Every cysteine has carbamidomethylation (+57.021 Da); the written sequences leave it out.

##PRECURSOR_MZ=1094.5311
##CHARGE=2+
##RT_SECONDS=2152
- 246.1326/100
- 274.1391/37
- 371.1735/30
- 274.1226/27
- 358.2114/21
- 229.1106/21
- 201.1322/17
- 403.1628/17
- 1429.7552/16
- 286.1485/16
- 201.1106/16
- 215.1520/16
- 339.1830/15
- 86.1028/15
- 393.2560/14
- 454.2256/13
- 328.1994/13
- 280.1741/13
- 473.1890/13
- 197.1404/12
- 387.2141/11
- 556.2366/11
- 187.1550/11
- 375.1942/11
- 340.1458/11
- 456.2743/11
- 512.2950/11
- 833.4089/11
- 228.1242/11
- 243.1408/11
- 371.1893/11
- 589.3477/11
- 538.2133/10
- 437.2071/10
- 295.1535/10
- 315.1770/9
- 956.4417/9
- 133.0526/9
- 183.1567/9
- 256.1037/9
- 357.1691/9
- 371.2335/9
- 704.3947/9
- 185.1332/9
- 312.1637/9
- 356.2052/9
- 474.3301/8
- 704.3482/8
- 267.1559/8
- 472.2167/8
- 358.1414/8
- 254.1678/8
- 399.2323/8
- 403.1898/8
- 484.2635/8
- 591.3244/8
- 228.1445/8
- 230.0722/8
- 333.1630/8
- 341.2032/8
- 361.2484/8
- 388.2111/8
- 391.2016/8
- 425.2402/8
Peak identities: 361.2484 is y3, 474.3301 is y4, 589.3477 is y5, 704.3947 is y6, 833.4089 is y7, 1429.7552 is y12, 274.1226 is b2, 403.1628 is b3
Sequence: CIELNEPICILEDDITLK
Confidence: 90%
PTMs: only the fixed ones | Explained intensity: 13% | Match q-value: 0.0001

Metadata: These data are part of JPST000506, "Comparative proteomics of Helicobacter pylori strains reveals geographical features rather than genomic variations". Sample details: organism: Helicobacter pylori. The sample was digested using trypsin.